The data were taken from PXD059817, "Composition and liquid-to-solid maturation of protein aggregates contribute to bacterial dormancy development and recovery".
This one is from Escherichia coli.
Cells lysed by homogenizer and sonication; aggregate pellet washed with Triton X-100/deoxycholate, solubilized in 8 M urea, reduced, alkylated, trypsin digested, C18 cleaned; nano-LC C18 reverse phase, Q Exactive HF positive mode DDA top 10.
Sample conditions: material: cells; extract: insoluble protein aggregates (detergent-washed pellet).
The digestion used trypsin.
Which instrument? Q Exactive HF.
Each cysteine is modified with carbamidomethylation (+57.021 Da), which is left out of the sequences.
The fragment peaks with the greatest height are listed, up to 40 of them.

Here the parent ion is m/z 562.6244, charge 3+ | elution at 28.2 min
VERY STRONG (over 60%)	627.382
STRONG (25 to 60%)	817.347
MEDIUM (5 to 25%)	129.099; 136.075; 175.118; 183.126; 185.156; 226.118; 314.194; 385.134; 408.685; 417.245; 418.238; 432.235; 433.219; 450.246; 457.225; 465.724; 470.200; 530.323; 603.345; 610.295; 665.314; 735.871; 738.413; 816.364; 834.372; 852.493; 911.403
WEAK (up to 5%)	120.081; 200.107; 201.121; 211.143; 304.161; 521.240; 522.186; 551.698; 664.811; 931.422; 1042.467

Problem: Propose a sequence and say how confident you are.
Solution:
  QAIHPGDDPQPLIER, probability 0.99

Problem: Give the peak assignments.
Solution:
175.118,y1
211.143,int. PL
226.118,int. PQ
304.161,y2
314.194,y5^2
385.134,int. PGDD
408.685,b8-H2O^2
417.245,y3
418.238,y7-NH3^2
432.235,b4-H2O
433.219,b4-NH3
450.246,b4
521.240,b10-H2O^2
530.323,y4
610.295,y11-NH3^2
627.382,y5
738.413,y6-NH3
816.364,b8-H2O
817.347,b8-NH3
834.372,b8
852.493,y7
931.422,b9

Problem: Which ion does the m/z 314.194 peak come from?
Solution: Identity of m/z 314.194: y5^2 - the last 5 residues (PLIER), charge 2+.

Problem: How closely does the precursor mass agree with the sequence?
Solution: By calculation the m/z is 562.6250, which means an error of -1.1 ppm.

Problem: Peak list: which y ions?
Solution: y1, y2, y3, y4, y5 and y7.